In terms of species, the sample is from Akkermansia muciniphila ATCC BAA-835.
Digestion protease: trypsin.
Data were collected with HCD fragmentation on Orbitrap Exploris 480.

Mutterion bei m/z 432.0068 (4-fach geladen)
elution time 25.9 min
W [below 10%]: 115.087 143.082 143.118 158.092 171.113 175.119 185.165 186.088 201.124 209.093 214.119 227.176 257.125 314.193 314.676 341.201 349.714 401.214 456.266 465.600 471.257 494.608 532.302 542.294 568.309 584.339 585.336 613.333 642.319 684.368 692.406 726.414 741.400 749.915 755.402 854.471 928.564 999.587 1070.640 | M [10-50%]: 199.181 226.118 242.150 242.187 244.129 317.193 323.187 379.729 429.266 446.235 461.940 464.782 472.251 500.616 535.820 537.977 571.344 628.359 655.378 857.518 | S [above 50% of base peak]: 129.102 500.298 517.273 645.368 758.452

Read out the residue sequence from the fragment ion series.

For the precursor at m/z 432.0068 in charge state 4+, the neutral mass is 1723.998 Da.

y-ion series, C-terminus onward, starting at 19.018 (water plus a proton):
y1 175.119: +156.101 = R
y3 317.193: +142.074 = tentatively A + A
y4 446.235: +129.042 = E
y5 517.273: +71.038 = A
y6 645.368: +128.095 = K
y7 758.452: +113.084 = L/I
y8 857.518: +99.066 = V
y9 928.564: +71.046 = A
y10 999.587: +71.023 = A
y11 1070.640: +71.053 = A
Spacing between the final y ion and MH+: 654.37 = an unread stretch

b ions: N-terminus first, starting mass one proton (1.007):
b2 227.176: +226.169 = tentatively L/I + L/I
b? 584.339: +357.163 = an unread stretch
b? 655.378: +71.039 = A
b? 726.414: +71.036 = A

So far the sequence reads [226.169][357.163]AAAAVLKAE[142.074]R, with masses in place of the unread parts. I and L are not distinguished.

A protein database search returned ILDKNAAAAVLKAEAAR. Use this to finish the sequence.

226.169 Da is IL, whose residues add up to 226.168.
357.163 Da is DKN, whose residues add up to 357.165.
142.074 Da is AA, whose residues add up to 142.074.
Calculated mass 1723.994 Da; observed 1723.998 Da.

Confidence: 99%
Labelled peaks:
ion	m/z
y5	517.273
y6	645.368
y10^2	500.298
y7	758.452
a2	199.181
y9^2	464.782
y13^2	628.359
y7^2	379.729
y6^2	323.187
y8^2	429.266
y4	446.235
y16^3	537.977
y11^2	535.820
y12^2	571.344
y3	317.193
y14^3	461.940
b6	655.378
internal AAV	242.150
y8	857.518
internal DK	244.129
internal LK	242.187
b2	227.176
y1	175.119
y9	928.564
internal AV-28	143.118
y14^2	692.406
y10	999.587
internal AA	143.082
internal AA-28	115.087
y9-17^2	456.266
b5	584.339
y15^2	749.915
b7	726.414
y15-17^2	741.400
internal NAA	257.125
y11	1070.640
internal AAA	214.119
internal NA	186.088
internal AV	171.113
y6-17^2	314.676
y1-17	158.092
internal LDKN	471.257